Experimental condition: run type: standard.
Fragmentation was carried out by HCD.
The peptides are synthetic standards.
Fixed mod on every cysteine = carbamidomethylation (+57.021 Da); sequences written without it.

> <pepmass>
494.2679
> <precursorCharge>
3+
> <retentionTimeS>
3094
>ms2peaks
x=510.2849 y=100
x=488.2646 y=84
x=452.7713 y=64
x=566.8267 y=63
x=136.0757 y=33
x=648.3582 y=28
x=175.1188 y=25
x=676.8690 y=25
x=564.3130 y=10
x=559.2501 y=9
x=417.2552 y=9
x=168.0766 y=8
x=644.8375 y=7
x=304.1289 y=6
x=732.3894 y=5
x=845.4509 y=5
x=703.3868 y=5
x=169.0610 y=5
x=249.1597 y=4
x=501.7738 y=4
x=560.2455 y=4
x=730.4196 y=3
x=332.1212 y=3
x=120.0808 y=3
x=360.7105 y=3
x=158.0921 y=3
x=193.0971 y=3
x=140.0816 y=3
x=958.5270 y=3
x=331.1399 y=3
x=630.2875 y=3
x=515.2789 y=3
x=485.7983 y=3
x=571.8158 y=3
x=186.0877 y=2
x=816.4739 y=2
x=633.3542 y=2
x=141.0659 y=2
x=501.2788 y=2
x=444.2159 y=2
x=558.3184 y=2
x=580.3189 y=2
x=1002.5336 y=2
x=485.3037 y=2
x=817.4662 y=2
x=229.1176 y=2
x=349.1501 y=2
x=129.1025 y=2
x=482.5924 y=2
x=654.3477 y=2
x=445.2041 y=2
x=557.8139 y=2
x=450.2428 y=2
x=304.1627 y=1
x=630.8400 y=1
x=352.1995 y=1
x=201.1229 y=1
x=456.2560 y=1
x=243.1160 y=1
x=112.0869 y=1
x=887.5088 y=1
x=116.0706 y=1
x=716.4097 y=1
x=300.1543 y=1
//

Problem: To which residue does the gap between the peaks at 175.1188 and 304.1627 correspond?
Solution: The residue matching the gap of 129.0439 is glutamate (E), residue mass 129.0426.

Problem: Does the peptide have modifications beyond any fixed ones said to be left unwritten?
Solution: The answer is no.

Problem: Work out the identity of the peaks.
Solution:
175.1188	y1
304.1627	y2
564.3130	y4
360.7105	y5++
417.2552	y6++
452.7713	y7++
510.2849	y8++
566.8267	y9++
648.3582	y10++
676.8690	y11++
186.0877	b2
349.1501	b3
703.3868	y5-NH3
352.1995	y5-NH3++
816.4739	y6-NH3
887.5088	y7-NH3
1002.5336	y8-NH3
501.2788	y8-H2O++
501.7738	y8-NH3++
558.3184	y9-NH3++
168.0766	b2-H2O
169.0610	b2-NH3
331.1399	b3-H2O
332.1212	b3-NH3
445.2041	b4-NH3
559.2501	b5-H2O
630.2875	b6-H2O
450.2428	b8-H2O++
580.3189	b10-H2O++
644.8375	b11-H2O++
158.0921	a2
488.2646	parent-H2O+++
201.1229	internal LD-CO
229.1176	internal LD
300.1543	internal LDA
456.2560	internal DALR
112.0869	immonium R-NH3
120.0808	immonium F
136.0757	immonium Y

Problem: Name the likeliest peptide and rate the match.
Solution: QGYLDALRFLER
Reliability: secure
Runners-up: none found

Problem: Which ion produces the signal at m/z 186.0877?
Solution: You are looking at b2 at m/z 186.0877, which corresponds to the first 2 residues (QG), charge 1+.